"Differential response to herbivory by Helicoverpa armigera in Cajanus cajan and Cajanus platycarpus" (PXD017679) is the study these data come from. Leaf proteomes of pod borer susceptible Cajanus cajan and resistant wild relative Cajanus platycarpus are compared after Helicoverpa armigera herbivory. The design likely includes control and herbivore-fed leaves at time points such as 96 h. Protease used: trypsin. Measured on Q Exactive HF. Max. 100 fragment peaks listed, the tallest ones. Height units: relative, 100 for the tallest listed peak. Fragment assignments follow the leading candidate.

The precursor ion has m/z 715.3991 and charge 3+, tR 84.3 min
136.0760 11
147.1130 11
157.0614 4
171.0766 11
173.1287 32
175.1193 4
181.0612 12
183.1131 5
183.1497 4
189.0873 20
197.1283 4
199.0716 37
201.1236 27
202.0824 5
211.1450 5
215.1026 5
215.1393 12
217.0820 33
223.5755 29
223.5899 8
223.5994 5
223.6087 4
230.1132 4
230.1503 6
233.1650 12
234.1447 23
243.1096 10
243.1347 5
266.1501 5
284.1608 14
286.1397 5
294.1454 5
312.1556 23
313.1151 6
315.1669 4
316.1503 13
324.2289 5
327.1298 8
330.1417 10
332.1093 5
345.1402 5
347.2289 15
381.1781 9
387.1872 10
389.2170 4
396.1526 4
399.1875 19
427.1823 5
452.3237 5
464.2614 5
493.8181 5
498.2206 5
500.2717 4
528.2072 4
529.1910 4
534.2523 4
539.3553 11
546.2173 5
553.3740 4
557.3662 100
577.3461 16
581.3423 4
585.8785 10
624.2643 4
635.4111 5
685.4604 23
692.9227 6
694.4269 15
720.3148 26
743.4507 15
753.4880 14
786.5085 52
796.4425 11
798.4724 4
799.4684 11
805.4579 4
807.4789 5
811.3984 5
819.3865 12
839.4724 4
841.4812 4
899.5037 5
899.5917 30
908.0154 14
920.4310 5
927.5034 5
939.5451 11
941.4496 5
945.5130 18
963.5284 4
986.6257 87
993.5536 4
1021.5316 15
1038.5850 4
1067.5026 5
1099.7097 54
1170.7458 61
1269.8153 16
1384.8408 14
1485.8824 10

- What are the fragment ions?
  557.3662 -> y5; 986.6257 -> y9; 1170.7458 -> y11; 1099.7097 -> y10; 786.5085 -> y7; 199.0716 -> b2-H2O; 217.0820 -> b2; 173.1287 -> internal SI-CO; 899.5917 -> y8; 201.1236 -> internal SI; 234.1447 -> y2; 312.1556 -> b3-H2O; 685.4604 -> y6; 189.0873 -> a2; 399.1875 -> b4-H2O; 1269.8153 -> y12; 347.2289 -> y3; 743.4507 -> y14++; 1384.8408 -> y13; 908.0154 -> y17++; 316.1503 -> internal TDV; 215.1393 -> internal IT; 147.1130 -> y1; 539.3553 -> y5-H2O; 330.1417 -> internal SNQ; 243.1096 -> internal NQ; 387.1872 -> internal TDVA; 1485.8824 -> y14; 585.8785 -> y11++; 327.1298 -> internal QTD-H2O; 230.1503 -> internal TK; 692.9227 -> y13++; 183.1131 -> internal SI-H2O; 286.1397 -> internal DVA; 202.0824 -> internal SN; 899.5037 -> y17-NH3++; 635.4111 -> y12++; 324.2289 -> internal PLL; 345.1402 -> internal QTD; 493.8181 -> y9++; 211.1450 -> internal PL; 452.3237 -> internal KPLL; 215.1026 -> internal DV; 807.4789 -> y15++; 183.1497 -> internal PL-CO; 230.1132 -> internal QT; 315.1669 -> internal ISN; 197.1283 -> internal IT-H2O; 798.4724 -> y15-H2O++

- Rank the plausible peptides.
  ESISNQTDVALSITKPLLSK, 99%

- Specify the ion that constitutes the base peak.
  At m/z 557.3662: y5, corresponding to the last 5 residues (PLLSK), charge 1+.